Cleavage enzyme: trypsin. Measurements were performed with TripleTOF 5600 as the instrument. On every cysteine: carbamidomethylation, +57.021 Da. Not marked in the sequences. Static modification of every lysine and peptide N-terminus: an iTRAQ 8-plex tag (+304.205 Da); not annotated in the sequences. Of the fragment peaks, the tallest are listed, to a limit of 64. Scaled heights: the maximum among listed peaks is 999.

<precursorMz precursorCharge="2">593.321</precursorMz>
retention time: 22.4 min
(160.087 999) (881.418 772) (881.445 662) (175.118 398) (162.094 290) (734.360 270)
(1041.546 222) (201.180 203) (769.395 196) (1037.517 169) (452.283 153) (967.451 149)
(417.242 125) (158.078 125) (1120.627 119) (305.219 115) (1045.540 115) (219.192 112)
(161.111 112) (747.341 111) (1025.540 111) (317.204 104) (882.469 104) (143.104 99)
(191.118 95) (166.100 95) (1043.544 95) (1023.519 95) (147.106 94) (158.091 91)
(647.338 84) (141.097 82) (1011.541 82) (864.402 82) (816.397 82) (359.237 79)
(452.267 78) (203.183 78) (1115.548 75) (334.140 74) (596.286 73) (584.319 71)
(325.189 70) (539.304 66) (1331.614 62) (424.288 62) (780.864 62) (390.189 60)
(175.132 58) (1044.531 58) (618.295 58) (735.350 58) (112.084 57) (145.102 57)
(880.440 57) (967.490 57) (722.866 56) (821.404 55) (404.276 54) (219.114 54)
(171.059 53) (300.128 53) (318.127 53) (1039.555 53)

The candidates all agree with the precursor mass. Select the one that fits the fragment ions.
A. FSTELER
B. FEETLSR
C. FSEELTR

Select A (FSTELER).

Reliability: fairly high, 95%
Fragment matches: y1-NH3+ at 158.091, y1+ at 175.118, y3+ at 417.242, a1+ at 424.288, b1+ at 452.283, b2+ at 539.304, parent-H2O++ at 584.319, y5+ at 647.338, y6+ at 734.360, b4+ at 769.395, b5+ at 882.469, b6+ at 1011.541